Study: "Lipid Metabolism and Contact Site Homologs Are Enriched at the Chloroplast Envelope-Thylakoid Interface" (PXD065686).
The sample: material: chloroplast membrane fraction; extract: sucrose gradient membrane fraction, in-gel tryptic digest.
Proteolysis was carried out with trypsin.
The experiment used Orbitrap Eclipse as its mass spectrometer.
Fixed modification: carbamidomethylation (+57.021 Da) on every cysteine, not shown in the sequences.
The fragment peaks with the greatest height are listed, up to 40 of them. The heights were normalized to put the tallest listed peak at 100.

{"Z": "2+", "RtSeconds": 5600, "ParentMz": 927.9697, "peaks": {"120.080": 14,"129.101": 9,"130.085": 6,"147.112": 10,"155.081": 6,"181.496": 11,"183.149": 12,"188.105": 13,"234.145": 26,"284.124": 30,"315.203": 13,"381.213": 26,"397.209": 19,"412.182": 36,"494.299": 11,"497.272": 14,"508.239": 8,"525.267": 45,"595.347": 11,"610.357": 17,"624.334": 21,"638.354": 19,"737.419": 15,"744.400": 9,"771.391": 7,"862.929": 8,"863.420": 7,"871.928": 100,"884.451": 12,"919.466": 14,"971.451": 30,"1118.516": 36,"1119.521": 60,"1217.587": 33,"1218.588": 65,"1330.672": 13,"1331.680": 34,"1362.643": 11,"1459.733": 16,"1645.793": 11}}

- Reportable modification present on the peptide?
  No modification to report.

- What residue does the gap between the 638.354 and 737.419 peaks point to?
  The gap amounts to 99.065; the matching residue is valine (V) at residue mass 99.068.

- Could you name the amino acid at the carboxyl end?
  It is lysine (K).

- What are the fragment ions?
  - y1 +K, 147.112
- y2 +S, 234.145
- y3 +F, 381.213
- y4 +L, 494.299
- y5 +T, 595.347
- y8 +SCE, 971.451
- y9 +F, 1118.516
- y10 +V, 1217.587
- y11 +I, 1330.672
- b4, 397.209
- b5 +Q, 525.267
- b6 +I, 638.354
- b7 +V, 737.419
- y1-H2O, 129.101
- y1-NH3, 130.085
- b5-NH3, 508.239
- a2, 183.149
- a5, 497.272
- a6, 610.357
- internal PG, 155.081
- internal PGE, 284.124
- internal PGEQ, 412.182
- internal PGEQIV, 624.334
- imm F, 120.080

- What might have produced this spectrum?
  LPGEQIVFSCETLFSK
Assignment confidence: 0.99

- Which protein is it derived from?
  Protein TIC 214 (ycf1, A0A0F6NG81, Pisum sativum), residues 637 to 652 (shared; other genes: 5).

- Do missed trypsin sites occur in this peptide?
  Zero.